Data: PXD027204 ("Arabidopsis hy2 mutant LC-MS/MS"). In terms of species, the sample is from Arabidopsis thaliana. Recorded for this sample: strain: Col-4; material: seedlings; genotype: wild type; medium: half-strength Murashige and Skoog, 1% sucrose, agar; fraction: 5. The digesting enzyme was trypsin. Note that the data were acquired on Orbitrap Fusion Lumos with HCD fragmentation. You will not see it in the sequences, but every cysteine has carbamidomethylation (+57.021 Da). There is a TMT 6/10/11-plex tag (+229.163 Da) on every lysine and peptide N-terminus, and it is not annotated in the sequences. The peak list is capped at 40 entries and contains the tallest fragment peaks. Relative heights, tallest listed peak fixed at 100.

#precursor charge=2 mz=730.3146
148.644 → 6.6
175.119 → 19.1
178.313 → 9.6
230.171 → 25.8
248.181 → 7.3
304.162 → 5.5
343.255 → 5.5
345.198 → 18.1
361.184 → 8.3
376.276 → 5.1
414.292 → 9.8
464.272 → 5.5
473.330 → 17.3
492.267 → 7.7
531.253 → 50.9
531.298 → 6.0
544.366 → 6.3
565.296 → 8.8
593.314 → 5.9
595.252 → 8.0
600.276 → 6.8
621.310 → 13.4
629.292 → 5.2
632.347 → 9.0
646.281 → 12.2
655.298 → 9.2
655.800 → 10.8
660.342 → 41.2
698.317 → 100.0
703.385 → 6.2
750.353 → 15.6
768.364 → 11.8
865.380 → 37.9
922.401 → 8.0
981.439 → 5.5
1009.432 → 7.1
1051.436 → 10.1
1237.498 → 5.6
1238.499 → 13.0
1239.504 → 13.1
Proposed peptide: DFEEN[Deamidated]GSM[Oxidation]ER
P(correct): 0.99
Modified residues: deamidation on N5 and oxidation on M8
Elemental formula: C56[13C]4H91N14[15N]O25S
Precursor error: +0.7 ppm
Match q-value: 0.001
Ion assignments:
175.119	y1
230.171	whole tag
304.162	y2
345.198	b1
464.272	a2
492.267	b2
531.253	y5-CH4SO
593.314	a3
595.252	y5
621.310	b3
646.281	y6-CH4SO
698.317	precursor-CH4SO²⁺
750.353	b4
865.380	b5
922.401	b6
981.439	a7
1009.432	b7
1051.436	y9-CH4SO